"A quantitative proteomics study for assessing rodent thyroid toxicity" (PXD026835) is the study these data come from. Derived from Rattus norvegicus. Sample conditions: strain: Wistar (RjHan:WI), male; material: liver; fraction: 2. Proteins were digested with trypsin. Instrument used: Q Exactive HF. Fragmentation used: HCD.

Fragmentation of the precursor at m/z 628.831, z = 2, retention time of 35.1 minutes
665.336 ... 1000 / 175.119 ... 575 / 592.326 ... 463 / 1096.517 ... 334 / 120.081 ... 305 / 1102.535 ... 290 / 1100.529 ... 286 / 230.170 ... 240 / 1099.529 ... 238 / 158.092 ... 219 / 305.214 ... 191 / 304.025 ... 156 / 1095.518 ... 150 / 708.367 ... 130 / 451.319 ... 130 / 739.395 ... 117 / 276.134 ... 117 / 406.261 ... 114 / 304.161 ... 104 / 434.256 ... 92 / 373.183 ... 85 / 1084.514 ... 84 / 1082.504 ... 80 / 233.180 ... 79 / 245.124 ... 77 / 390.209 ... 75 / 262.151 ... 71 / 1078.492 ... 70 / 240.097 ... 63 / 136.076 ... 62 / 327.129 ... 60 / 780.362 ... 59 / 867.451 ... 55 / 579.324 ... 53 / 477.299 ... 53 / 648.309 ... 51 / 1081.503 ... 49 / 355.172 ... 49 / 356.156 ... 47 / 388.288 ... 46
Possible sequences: {"[+304.2071]-TADFQQSR": "99%"}
Molecular formula: C47[13C]7H86N14[15N]2O18 | Monoisotopic mass: 1255.6482 Da | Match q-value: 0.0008 | Cleavage: one end was not made by the enzyme | Order not fixed by the main ion series: none
What each peak is: immonium F at 120.081 | y1-17 at 158.092 | y1 at 175.119 | y2-17 at 245.124 | y2 at 262.151 | int. FQ at 276.134 | tag ion at 305.214 | y3-17 at 373.183 | y3 at 390.209 | b1 at 406.261 | b2 at 477.299 | b3 at 592.326 | y5-17 at 648.309 | y5 at 665.336 | b4 at 739.395 | y6 at 780.362 | b5 at 867.451